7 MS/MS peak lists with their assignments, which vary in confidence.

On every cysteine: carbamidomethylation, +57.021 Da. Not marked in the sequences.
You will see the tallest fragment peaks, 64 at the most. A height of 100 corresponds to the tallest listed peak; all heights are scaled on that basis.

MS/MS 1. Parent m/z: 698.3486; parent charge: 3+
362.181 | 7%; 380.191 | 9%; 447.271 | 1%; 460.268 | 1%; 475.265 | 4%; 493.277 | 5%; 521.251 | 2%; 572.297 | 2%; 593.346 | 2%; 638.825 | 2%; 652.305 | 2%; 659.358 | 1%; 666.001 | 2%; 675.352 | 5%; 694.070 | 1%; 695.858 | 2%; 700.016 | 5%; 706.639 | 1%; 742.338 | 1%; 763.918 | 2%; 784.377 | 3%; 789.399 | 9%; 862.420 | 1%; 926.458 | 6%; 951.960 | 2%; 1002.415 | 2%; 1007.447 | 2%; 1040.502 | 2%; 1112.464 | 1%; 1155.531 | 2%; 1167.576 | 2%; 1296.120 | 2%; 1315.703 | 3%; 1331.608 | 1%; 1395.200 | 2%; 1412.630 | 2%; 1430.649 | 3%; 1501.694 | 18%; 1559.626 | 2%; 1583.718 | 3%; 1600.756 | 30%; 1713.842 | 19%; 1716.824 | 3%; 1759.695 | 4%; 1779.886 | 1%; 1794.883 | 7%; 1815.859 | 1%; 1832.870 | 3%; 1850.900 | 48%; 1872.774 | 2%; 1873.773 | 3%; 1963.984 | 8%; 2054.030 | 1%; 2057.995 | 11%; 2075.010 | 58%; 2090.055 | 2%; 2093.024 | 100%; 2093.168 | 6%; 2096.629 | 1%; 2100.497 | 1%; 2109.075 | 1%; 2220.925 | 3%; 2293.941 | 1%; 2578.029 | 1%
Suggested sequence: EIHIVAQFDNHNSQVWR
Est. probability: 99%
Could also be: none found
Calculated mass: 2092.0239 Da; Precursor error: +0.0 ppm; Species: Mus musculus; Peptide ends: one end was not made by the enzyme
Assignments:
362.181 | 7% <b3-H2O>; 380.191 | 9% <b3>; 447.271 | 1% <unknown>; 460.268 | 1% <y3>; 475.265 | 4% <b4-H2O>; 493.277 | 5% <b4>; 521.251 | 2% <unknown>; 572.297 | 2% <unknown>; 593.346 | 2% <unknown>; 638.825 | 2% <unknown>; 652.305 | 2% <unknown>; 659.358 | 1% <unknown>; 666.001 | 2% <unknown>; 675.352 | 5% <y5>; 694.070 | 1% <unknown>; 695.858 | 2% <unknown>; 700.016 | 5% <unknown>; 706.639 | 1% <unknown>; 742.338 | 1% <y12-H2O^2>; 763.918 | 2% <unknown>; 784.377 | 3% <unknown>; 789.399 | 9% <y6>; 862.420 | 1% <unknown>; 926.458 | 6% <y7>; 951.960 | 2% <unknown>; 1002.415 | 2% <unknown>; 1007.447 | 2% <unknown>; 1040.502 | 2% <y8>; 1112.464 | 1% <unknown>; 1155.531 | 2% <y9>; 1167.576 | 2% <b10>; 1296.120 | 2% <unknown>; 1315.703 | 3% <unknown>; 1331.608 | 1% <unknown>; 1395.200 | 2% <unknown>; 1412.630 | 2% <y11-H2O>; 1430.649 | 3% <y11>; 1501.694 | 18% <y12>; 1559.626 | 2% <unknown>; 1583.718 | 3% <y13-NH3>; 1600.756 | 30% <y13>; 1713.842 | 19% <y14>; 1716.824 | 3% <unknown>; 1759.695 | 4% <unknown>; 1779.886 | 1% <unknown>; 1794.883 | 7% <unknown>; 1815.859 | 1% <unknown>; 1832.870 | 3% <unknown>; 1850.900 | 48% <y15>; 1872.774 | 2% <unknown>; 1873.773 | 3% <unknown>; 1963.984 | 8% <y16>; 2054.030 | 1% <unknown>; 2057.995 | 11% <unknown>; 2075.010 | 58% <unknown>; 2090.055 | 2% <unknown>; 2093.024 | 100% <parent>; 2093.168 | 6% <unknown>; 2096.629 | 1% <unknown>; 2100.497 | 1% <unknown>; 2109.075 | 1% <unknown>; 2220.925 | 3% <unknown>; 2293.941 | 1% <unknown>; 2578.029 | 1% <unknown>

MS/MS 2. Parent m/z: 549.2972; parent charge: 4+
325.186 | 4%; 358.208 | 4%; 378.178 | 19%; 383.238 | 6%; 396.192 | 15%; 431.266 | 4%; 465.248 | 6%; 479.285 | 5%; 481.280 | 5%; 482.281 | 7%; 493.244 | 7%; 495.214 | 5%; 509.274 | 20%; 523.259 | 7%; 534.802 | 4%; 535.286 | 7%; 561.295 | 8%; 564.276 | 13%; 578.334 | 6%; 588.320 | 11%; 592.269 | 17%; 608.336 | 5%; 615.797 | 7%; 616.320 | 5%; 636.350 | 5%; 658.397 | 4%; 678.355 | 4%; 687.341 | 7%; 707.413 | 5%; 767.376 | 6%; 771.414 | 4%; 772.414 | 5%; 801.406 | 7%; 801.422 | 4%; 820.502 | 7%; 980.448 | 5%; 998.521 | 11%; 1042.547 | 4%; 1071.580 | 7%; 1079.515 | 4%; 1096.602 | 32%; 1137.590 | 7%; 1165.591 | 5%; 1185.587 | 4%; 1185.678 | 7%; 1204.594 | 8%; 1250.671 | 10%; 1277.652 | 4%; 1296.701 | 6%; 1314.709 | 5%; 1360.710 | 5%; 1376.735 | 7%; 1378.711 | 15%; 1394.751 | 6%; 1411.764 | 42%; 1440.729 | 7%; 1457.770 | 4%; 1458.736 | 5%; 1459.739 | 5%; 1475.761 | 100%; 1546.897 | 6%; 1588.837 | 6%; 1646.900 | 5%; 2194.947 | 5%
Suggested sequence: FTFLPLPEIDHIM(+15.99)QLHVK
Est. probability: 90%
Could also be: none found
Calculated mass: 2193.1656 Da; Precursor error: -2.7 ppm; Species: Mus musculus; Peptide ends: one end was not made by the enzyme
Assignments:
325.186 | 4% <unknown>; 358.208 | 4% <int. FLP>; 378.178 | 19% <b3-H2O>; 383.238 | 6% <y3>; 396.192 | 15% <b3>; 431.266 | 4% <unknown>; 465.248 | 6% <unknown>; 479.285 | 5% <unknown>; 481.280 | 5% <a4>; 482.281 | 7% <unknown>; 493.244 | 7% <unknown>; 495.214 | 5% <int. EIDH>; 509.274 | 20% <b4>; 523.259 | 7% <unknown>; 534.802 | 4% <unknown>; 535.286 | 7% <unknown>; 561.295 | 8% <unknown>; 564.276 | 13% <unknown>; 578.334 | 6% <unknown>; 588.320 | 11% <b5-H2O>; 592.269 | 17% <int. PEIDH>; 608.336 | 5% <unknown>; 615.797 | 7% <unknown>; 616.320 | 5% <unknown>; 636.350 | 5% <unknown>; 658.397 | 4% <unknown>; 678.355 | 4% <unknown>; 687.341 | 7% <unknown>; 707.413 | 5% <y6-CH4SO>; 767.376 | 6% <unknown>; 771.414 | 4% <y6>; 772.414 | 5% <unknown>; 801.406 | 7% <unknown>; 801.422 | 4% <unknown>; 820.502 | 7% <y7-CH4SO>; 980.448 | 5% <unknown>; 998.521 | 11% <unknown>; 1042.547 | 4% <unknown>; 1071.580 | 7% <unknown>; 1079.515 | 4% <unknown>; 1096.602 | 32% <unknown>; 1137.590 | 7% <unknown>; 1165.591 | 5% <unknown>; 1185.587 | 4% <unknown>; 1185.678 | 7% <unknown>; 1204.594 | 8% <unknown>; 1250.671 | 10% <unknown>; 1277.652 | 4% <unknown>; 1296.701 | 6% <unknown>; 1314.709 | 5% <y11-CH4SO>; 1360.710 | 5% <y11-H2O>; 1376.735 | 7% <unknown>; 1378.711 | 15% <y11>; 1394.751 | 6% <unknown>; 1411.764 | 42% <y12-CH4SO>; 1440.729 | 7% <unknown>; 1457.770 | 4% <unknown>; 1458.736 | 5% <y12-NH3>; 1459.739 | 5% <y12-NH3+i>; 1475.761 | 100% <y12>; 1546.897 | 6% <unknown>; 1588.837 | 6% <y13>; 1646.900 | 5% <unknown>; 2194.947 | 5% <unknown>

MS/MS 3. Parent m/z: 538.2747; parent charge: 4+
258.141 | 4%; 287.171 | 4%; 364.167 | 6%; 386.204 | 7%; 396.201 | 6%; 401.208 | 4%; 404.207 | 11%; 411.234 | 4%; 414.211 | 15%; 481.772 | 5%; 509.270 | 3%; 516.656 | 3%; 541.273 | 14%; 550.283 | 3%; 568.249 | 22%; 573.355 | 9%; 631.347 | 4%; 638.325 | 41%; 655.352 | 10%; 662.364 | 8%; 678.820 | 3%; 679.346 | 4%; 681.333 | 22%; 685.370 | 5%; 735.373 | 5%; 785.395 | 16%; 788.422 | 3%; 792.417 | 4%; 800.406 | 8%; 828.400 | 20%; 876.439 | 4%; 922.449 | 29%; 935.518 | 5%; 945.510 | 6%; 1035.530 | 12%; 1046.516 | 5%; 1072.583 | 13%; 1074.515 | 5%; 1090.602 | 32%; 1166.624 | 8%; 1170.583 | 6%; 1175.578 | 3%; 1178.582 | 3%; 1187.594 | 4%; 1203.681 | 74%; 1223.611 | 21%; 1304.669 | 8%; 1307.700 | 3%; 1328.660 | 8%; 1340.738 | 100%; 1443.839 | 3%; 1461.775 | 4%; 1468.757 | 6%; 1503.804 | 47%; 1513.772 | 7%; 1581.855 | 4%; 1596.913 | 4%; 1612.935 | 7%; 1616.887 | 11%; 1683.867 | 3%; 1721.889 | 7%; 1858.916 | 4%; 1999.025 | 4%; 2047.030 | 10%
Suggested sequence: SN(-17.03)FVHLFVSTLHFPHEQK
Est. probability: 70%
Could also be: none found
Assignments:
258.141 | 4% <y2-NH3>; 287.171 | 4% <unknown>; 364.167 | 6% <unknown>; 386.204 | 7% <y3-H2O>; 396.201 | 6% <unknown>; 401.208 | 4% <unknown>; 404.207 | 11% <y3>; 411.234 | 4% <unknown>; 414.211 | 15% <unknown>; 481.772 | 5% <unknown>; 509.270 | 3% <y8-H2O^2>; 516.656 | 3% <unknown>; 541.273 | 14% <y4>; 550.283 | 3% <unknown>; 568.249 | 22% <b5>; 573.355 | 9% <unknown>; 631.347 | 4% <unknown>; 638.325 | 41% <y5>; 655.352 | 10% <unknown>; 662.364 | 8% <unknown>; 678.820 | 3% <unknown>; 679.346 | 4% <unknown>; 681.333 | 22% <b6>; 685.370 | 5% <unknown>; 735.373 | 5% <y12^2>; 785.395 | 16% <y6>; 788.422 | 3% <unknown>; 792.417 | 4% <unknown>; 800.406 | 8% <a7>; 828.400 | 20% <b7>; 876.439 | 4% <unknown>; 922.449 | 29% <y7>; 935.518 | 5% <unknown>; 945.510 | 6% <unknown>; 1035.530 | 12% <y8>; 1046.516 | 5% <unknown>; 1072.583 | 13% <unknown>; 1074.515 | 5% <unknown>; 1090.602 | 32% <unknown>; 1166.624 | 8% <unknown>; 1170.583 | 6% <unknown>; 1175.578 | 3% <unknown>; 1178.582 | 3% <unknown>; 1187.594 | 4% <unknown>; 1203.681 | 74% <unknown>; 1223.611 | 21% <y10>; 1304.669 | 8% <y11-H2O>; 1307.700 | 3% <unknown>; 1328.660 | 8% <unknown>; 1340.738 | 100% <unknown>; 1443.839 | 3% <unknown>; 1461.775 | 4% <unknown>; 1468.757 | 6% <unknown>; 1503.804 | 47% <unknown>; 1513.772 | 7% <unknown>; 1581.855 | 4% <unknown>; 1596.913 | 4% <unknown>; 1612.935 | 7% <unknown>; 1616.887 | 11% <unknown>; 1683.867 | 3% <unknown>; 1721.889 | 7% <unknown>; 1858.916 | 4% <unknown>; 1999.025 | 4% <unknown>; 2047.030 | 10% <unknown>

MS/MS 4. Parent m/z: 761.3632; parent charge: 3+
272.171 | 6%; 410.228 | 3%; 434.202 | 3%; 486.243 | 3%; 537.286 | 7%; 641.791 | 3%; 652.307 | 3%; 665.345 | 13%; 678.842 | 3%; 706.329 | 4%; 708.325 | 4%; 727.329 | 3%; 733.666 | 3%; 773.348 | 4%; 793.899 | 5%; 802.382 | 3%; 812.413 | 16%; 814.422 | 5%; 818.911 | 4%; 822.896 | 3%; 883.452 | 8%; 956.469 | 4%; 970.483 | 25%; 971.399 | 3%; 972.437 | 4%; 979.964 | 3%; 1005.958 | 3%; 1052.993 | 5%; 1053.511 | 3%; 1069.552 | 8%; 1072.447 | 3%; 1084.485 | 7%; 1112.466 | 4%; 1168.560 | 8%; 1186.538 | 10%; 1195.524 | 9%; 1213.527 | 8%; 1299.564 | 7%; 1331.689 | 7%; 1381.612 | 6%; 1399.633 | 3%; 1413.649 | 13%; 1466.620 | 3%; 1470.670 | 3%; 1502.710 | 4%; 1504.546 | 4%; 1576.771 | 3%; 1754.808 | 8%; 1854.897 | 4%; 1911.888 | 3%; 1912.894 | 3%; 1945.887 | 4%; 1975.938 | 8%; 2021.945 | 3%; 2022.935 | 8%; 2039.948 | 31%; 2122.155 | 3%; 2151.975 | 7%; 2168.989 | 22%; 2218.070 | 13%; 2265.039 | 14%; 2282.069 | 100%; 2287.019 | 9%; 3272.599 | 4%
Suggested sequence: IEEGVNHM(+15.99)WTVSAFQQHPR
Est. probability: 98%
Could also be: none found
Calculated mass: 2281.0698 Da; Precursor error: -0.9 ppm; Species: Mus musculus; Peptide ends: one end was not made by the enzyme
Assignments:
272.171 | 6% <y2>; 410.228 | 3% <unknown>; 434.202 | 3% <int. SAFQ>; 486.243 | 3% <unknown>; 537.286 | 7% <y4>; 641.791 | 3% <unknown>; 652.307 | 3% <unknown>; 665.345 | 13% <y5>; 678.842 | 3% <y11^2>; 706.329 | 4% <unknown>; 708.325 | 4% <unknown>; 727.329 | 3% <b13-NH3^2>; 733.666 | 3% <unknown>; 773.348 | 4% <unknown>; 793.899 | 5% <unknown>; 802.382 | 3% <unknown>; 812.413 | 16% <y6>; 814.422 | 5% <unknown>; 818.911 | 4% <unknown>; 822.896 | 3% <unknown>; 883.452 | 8% <y7>; 956.469 | 4% <unknown>; 970.483 | 25% <y8>; 971.399 | 3% <unknown>; 972.437 | 4% <unknown>; 979.964 | 3% <unknown>; 1005.958 | 3% <b17^2>; 1052.993 | 5% <unknown>; 1053.511 | 3% <unknown>; 1069.552 | 8% <y9>; 1072.447 | 3% <unknown>; 1084.485 | 7% <unknown>; 1112.466 | 4% <unknown>; 1168.560 | 8% <unknown>; 1186.538 | 10% <unknown>; 1195.524 | 9% <b10-H2O>; 1213.527 | 8% <b10>; 1299.564 | 7% <unknown>; 1331.689 | 7% <unknown>; 1381.612 | 6% <b12-H2O>; 1399.633 | 3% <b12>; 1413.649 | 13% <unknown>; 1466.620 | 3% <unknown>; 1470.670 | 3% <b13>; 1502.710 | 4% <unknown>; 1504.546 | 4% <unknown>; 1576.771 | 3% <y13-CH4SO>; 1754.808 | 8% <y14>; 1854.897 | 4% <unknown>; 1911.888 | 3% <unknown>; 1912.894 | 3% <unknown>; 1945.887 | 4% <unknown>; 1975.938 | 8% <y17-CH4SO>; 2021.945 | 3% <y17-H2O>; 2022.935 | 8% <y17-NH3>; 2039.948 | 31% <y17>; 2122.155 | 3% <unknown>; 2151.975 | 7% <y18-NH3>; 2168.989 | 22% <y18>; 2218.070 | 13% <unknown>; 2265.039 | 14% <unknown>; 2282.069 | 100% <parent>; 2287.019 | 9% <unknown>; 3272.599 | 4% <unknown>

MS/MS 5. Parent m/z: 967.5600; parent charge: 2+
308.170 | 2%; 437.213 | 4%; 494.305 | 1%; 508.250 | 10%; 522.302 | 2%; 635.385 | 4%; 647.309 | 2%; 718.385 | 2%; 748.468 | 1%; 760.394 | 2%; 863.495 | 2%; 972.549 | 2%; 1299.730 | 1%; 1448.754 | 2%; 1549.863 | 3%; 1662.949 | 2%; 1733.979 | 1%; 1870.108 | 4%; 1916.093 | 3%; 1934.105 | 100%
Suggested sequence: AHVEAPIAGSM(+15.99)ILAAILLK
Est. probability: 90%
Could also be: none found
Calculated mass: 1933.1071 Da; Precursor error: -0.8 ppm
Assignments:
308.170 | 2% <b3>; 437.213 | 4% <b4>; 494.305 | 1% <unknown>; 508.250 | 10% <b5>; 522.302 | 2% <unknown>; 635.385 | 4% <unknown>; 647.309 | 2% <unknown>; 718.385 | 2% <b7>; 748.468 | 1% <unknown>; 760.394 | 2% <unknown>; 863.495 | 2% <unknown>; 972.549 | 2% <unknown>; 1299.730 | 1% <unknown>; 1448.754 | 2% <b15>; 1549.863 | 3% <unknown>; 1662.949 | 2% <unknown>; 1733.979 | 1% <unknown>; 1870.108 | 4% <unknown>; 1916.093 | 3% <unknown>; 1934.105 | 100% <parent>
Probably mixed in: ISAIHILDVLVLNGSDVR (2+), giving b5 522.302, b6 635.385, y6 647.309, b7 748.468, y7 760.394, b8 863.495, y9 972.549, y12 1299.730, y14 1549.863, y15 1662.949, y16 1733.979

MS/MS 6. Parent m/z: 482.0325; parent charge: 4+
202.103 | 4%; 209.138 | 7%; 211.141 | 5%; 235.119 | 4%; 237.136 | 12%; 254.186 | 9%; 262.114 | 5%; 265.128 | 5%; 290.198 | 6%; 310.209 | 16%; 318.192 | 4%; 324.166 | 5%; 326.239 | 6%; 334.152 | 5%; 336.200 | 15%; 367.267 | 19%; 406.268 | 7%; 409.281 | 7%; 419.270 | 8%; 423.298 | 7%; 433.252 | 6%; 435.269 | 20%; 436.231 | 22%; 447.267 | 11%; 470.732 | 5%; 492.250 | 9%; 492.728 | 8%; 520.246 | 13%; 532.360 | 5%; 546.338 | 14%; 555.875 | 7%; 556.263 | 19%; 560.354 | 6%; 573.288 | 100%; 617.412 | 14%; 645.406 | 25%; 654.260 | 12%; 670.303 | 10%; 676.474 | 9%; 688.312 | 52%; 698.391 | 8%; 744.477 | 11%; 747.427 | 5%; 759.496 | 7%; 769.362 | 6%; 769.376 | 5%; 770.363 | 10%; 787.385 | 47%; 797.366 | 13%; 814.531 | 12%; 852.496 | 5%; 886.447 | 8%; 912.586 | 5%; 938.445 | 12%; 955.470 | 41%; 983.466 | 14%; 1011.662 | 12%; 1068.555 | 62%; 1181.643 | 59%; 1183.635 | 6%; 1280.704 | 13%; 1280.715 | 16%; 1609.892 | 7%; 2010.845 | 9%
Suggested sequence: VVVHPLVLLS(-18.01)VVDHFNR
Est. probability: 90%
Could also be: none found
Calculated mass: 1924.1047 Da; Precursor error: -2.0 ppm; Species: Mus musculus
Assignments:
202.103 | 4% <unknown>; 209.138 | 7% <b4-H2O^2>; 211.141 | 5% <int. PL>; 235.119 | 4% <int. HP>; 237.136 | 12% <int. VH>; 254.186 | 9% <unknown>; 262.114 | 5% <unknown>; 265.128 | 5% <unknown>; 290.198 | 6% <unknown>; 310.209 | 16% <unknown>; 318.192 | 4% <unknown>; 324.166 | 5% <unknown>; 326.239 | 6% <unknown>; 334.152 | 5% <unknown>; 336.200 | 15% <int. VVH>; 367.267 | 19% <unknown>; 406.268 | 7% <unknown>; 409.281 | 7% <unknown>; 419.270 | 8% <unknown>; 423.298 | 7% <int. PLVL>; 433.252 | 6% <int. VVHP>; 435.269 | 20% <b4>; 436.231 | 22% <y3>; 447.267 | 11% <int. VHPL>; 470.732 | 5% <unknown>; 492.250 | 9% <unknown>; 492.728 | 8% <unknown>; 520.246 | 13% <unknown>; 532.360 | 5% <unknown>; 546.338 | 14% <unknown>; 555.875 | 7% <unknown>; 556.263 | 19% <y4-NH3>; 560.354 | 6% <unknown>; 573.288 | 100% <y4>; 617.412 | 14% <a6>; 645.406 | 25% <b6>; 654.260 | 12% <unknown>; 670.303 | 10% <y5-H2O>; 676.474 | 9% <unknown>; 688.312 | 52% <y5>; 698.391 | 8% <unknown>; 744.477 | 11% <b7>; 747.427 | 5% <unknown>; 759.496 | 7% <unknown>; 769.362 | 6% <unknown>; 769.376 | 5% <y6-H2O>; 770.363 | 10% <y6-NH3>; 787.385 | 47% <y6>; 797.366 | 13% <unknown>; 814.531 | 12% <unknown>; 852.496 | 5% <unknown>; 886.447 | 8% <y7>; 912.586 | 5% <unknown>; 938.445 | 12% <y8-NH3>; 955.470 | 41% <y8>; 983.466 | 14% <unknown>; 1011.662 | 12% <unknown>; 1068.555 | 62% <y9>; 1181.643 | 59% <y10>; 1183.635 | 6% <unknown>; 1280.704 | 13% <unknown>; 1280.715 | 16% <y11>; 1609.892 | 7% <y14-H2O>; 2010.845 | 9% <unknown>

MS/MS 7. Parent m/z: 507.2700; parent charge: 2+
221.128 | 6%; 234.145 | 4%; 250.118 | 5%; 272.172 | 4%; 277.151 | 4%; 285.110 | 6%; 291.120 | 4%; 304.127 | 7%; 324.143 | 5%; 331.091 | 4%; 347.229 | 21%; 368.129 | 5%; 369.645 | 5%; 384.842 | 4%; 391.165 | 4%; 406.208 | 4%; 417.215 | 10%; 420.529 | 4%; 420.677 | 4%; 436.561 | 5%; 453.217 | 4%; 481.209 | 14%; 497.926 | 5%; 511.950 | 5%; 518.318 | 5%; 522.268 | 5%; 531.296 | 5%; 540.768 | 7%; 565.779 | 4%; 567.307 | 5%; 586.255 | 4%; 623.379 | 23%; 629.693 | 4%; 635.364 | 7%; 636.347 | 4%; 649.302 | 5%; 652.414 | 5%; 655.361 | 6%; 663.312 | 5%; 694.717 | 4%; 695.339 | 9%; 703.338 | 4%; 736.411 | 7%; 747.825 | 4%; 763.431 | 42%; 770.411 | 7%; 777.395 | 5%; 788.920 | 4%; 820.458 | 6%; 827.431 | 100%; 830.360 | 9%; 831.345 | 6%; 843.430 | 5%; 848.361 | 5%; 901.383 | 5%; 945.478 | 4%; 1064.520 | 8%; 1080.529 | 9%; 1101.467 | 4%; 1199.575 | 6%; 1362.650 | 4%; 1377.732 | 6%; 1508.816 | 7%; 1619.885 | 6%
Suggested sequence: SVGM(+15.99)YLISK
Est. probability: 99%
Could also be: none found
Calculated mass: 1012.5263 Da; Precursor error: -0.9 ppm; Species: Mus musculus; Peptide ends: one end was not made by the enzyme
Assignments:
221.128 | 6% <unknown>; 234.145 | 4% <y2>; 250.118 | 5% <unknown>; 272.172 | 4% <unknown>; 277.151 | 4% <unknown>; 285.110 | 6% <unknown>; 291.120 | 4% <unknown>; 304.127 | 7% <unknown>; 324.143 | 5% <unknown>; 331.091 | 4% <unknown>; 347.229 | 21% <y3>; 368.129 | 5% <int. GM(+15.99)Y>; 369.645 | 5% <unknown>; 384.842 | 4% <unknown>; 391.165 | 4% <b4>; 406.208 | 4% <unknown>; 417.215 | 10% <unknown>; 420.529 | 4% <unknown>; 420.677 | 4% <unknown>; 436.561 | 5% <unknown>; 453.217 | 4% <unknown>; 481.209 | 14% <int. GM(+15.99)YL>; 497.926 | 5% <unknown>; 511.950 | 5% <unknown>; 518.318 | 5% <unknown>; 522.268 | 5% <unknown>; 531.296 | 5% <unknown>; 540.768 | 7% <unknown>; 565.779 | 4% <unknown>; 567.307 | 5% <unknown>; 586.255 | 4% <unknown>; 623.379 | 23% <y5>; 629.693 | 4% <unknown>; 635.364 | 7% <unknown>; 636.347 | 4% <unknown>; 649.302 | 5% <b6-H2O>; 652.414 | 5% <unknown>; 655.361 | 6% <unknown>; 663.312 | 5% <unknown>; 694.717 | 4% <unknown>; 695.339 | 9% <unknown>; 703.338 | 4% <unknown>; 736.411 | 7% <unknown>; 747.825 | 4% <unknown>; 763.431 | 42% <y7-CH4SO>; 770.411 | 7% <y6>; 777.395 | 5% <unknown>; 788.920 | 4% <unknown>; 820.458 | 6% <unknown>; 827.431 | 100% <y7>; 830.360 | 9% <unknown>; 831.345 | 6% <unknown>; 843.430 | 5% <unknown>; 848.361 | 5% <unknown>; 901.383 | 5% <unknown>; 945.478 | 4% <unknown>; 1064.520 | 8% <unknown>; 1080.529 | 9% <unknown>; 1101.467 | 4% <unknown>; 1199.575 | 6% <unknown>; 1362.650 | 4% <unknown>; 1377.732 | 6% <unknown>; 1508.816 | 7% <unknown>; 1619.885 | 6% <unknown>

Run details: The biological material was derived from Mus musculus. Digested with trypsin. Data acquired on timsTOF Pro. The peak lists were processed by MaxQuant, which moves fragments of known charge to their 1+ m/z.